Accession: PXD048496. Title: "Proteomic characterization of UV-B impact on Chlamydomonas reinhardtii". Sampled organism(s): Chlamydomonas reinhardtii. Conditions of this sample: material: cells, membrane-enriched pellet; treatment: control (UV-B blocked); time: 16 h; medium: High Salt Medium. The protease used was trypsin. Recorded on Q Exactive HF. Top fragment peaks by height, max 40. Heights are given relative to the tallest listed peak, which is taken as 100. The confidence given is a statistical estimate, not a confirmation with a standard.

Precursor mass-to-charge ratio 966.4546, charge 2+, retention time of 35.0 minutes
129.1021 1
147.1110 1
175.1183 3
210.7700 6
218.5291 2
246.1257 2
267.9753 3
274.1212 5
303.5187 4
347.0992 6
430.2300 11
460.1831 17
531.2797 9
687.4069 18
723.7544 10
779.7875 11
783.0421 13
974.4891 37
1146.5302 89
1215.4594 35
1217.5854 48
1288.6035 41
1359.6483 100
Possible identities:
* LC[+57.0215]ADIAAAGDGDDASAAIVR, good, 90%
Modifications: carbamidomethylation on C2; Theoretical neutral mass: 1930.9055 Da; Error: -5.6 ppm; Bonds covered: 9 of 19; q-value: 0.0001; Species: Chlamydomonas reinhardtii
Peak identities:
175.1183 y1+
687.4069 y7+
974.4891 y10+
1146.5302 y12+
1217.5854 y13+
1288.6035 y14+
1359.6483 y15+
274.1212 b2+
460.1831 b4+
246.1257 a2+
347.0992 internal C[+57.0215]AD